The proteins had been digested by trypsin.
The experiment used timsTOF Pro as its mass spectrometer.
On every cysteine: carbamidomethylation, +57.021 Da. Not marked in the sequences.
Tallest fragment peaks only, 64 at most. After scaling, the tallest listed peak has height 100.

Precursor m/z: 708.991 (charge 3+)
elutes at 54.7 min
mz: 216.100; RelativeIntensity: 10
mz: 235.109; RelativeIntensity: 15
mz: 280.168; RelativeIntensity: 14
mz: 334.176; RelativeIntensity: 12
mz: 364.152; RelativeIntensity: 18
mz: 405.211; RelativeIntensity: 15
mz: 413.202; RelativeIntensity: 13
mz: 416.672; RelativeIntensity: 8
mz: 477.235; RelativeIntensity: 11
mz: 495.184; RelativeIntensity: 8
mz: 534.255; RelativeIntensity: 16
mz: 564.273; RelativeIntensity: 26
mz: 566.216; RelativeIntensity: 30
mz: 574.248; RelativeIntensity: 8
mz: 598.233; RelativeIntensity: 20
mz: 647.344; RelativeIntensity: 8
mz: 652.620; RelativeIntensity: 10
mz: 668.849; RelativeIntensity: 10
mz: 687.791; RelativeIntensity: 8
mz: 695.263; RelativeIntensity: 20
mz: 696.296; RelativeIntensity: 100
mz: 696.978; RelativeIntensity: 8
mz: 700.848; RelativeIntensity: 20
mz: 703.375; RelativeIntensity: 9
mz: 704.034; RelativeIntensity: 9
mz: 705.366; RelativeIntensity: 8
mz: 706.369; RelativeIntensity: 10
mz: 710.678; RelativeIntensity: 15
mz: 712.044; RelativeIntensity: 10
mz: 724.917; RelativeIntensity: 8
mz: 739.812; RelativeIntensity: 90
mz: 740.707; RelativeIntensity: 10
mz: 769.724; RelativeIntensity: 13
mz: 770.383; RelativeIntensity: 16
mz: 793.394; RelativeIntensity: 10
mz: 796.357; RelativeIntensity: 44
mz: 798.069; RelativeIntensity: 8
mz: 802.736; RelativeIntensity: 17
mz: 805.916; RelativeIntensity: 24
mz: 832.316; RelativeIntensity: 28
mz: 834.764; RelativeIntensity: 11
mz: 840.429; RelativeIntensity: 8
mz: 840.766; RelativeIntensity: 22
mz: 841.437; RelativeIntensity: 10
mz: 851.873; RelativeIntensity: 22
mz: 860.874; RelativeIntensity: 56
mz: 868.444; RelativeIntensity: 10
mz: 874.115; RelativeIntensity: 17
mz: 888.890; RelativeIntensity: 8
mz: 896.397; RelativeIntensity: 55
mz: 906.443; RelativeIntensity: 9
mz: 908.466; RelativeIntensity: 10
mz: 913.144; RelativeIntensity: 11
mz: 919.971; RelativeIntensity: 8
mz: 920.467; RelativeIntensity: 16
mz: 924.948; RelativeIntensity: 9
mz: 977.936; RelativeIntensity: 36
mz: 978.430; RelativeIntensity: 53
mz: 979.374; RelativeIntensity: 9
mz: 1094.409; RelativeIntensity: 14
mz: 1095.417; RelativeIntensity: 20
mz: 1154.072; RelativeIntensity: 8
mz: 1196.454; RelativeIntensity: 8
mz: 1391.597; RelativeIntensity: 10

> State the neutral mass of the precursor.
Multiplying (m/z − 1.00728) by 3 gives a neutral mass of 2123.951 Da.

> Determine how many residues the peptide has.
18 residues.

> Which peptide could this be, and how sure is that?
#1 AVYAELSPVTDFHEACCR - 99%

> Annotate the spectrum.
495.184 y3
566.216 y4
695.263 y5
832.316 y6
979.374 y7
1094.409 y8
598.233 y9(2+)
1391.597 y11
696.296 y11(2+)
739.812 y12(2+)
796.357 y13(2+)
860.874 y14(2+)
896.397 y15(2+)
977.936 y16(2+)
334.176 b3
405.211 b4
534.255 b5
647.344 b6
687.791 y11-NH3(2+)
851.873 y14-H2O(2+)
235.109 int. YA
364.152 int. YAE
413.202 int. PVTD
477.235 int. YAEL
978.430 y16(2+)+i
1095.417 y8+i